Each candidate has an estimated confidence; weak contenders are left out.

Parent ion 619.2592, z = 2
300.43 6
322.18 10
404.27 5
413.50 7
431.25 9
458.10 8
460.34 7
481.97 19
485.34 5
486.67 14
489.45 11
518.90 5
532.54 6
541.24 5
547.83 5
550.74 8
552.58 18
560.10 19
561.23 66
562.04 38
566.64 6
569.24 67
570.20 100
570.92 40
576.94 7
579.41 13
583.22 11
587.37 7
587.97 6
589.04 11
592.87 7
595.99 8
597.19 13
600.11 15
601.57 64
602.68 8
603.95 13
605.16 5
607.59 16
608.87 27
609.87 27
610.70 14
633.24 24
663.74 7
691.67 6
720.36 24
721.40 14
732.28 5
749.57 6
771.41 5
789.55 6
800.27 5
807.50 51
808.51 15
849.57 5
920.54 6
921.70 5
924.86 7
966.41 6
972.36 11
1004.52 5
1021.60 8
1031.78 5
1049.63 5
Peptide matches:
1. TSELSSGSS(+79.97)FR [0.85]
2. TSELSSGS(+79.97)SFR [0.10]
Modified residues: phosphorylation on S9 | Molecular formula: C47H77N14O23P | Theoretical neutral mass: 1236.5024 Da | Bonds covered: 7 of 10 | Source protein: ABC transporter B family member 11 (ABCB11, Q9FWX7) | Location: 627-637 | Organism: Arabidopsis thaliana | Order not shown by the fragments: T1-S2, G7-S8, F10-R11
Explained peaks (top candidate):
parent-98^2+: 570.20
y7: 807.50
y6: 720.36
y5: 633.24
y7 M+1: 808.51
y6 M+1: 721.40
y3: 489.45
y2: 322.18
b4: 431.25
b6-18: 587.37
b8: 749.57
y8: 920.54
y7^2+: 404.27
y9: 1049.63

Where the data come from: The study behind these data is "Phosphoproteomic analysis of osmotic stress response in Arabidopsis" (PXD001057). Sample organism: Arabidopsis thaliana. Conditions of this sample: strain: Columbia-0; genotype: wild type; time: 10 d growth, 5 min treatment; medium: modified Murashige and Skoog liquid medium with 1% sucrose; extract: soluble fraction, phosphopeptides enriched by TiO2; fraction: SCX fraction 5. Measurements were performed with LTQ Orbitrap as the instrument. Fragments were measured at unit resolution, so match them within 0.5 m/z.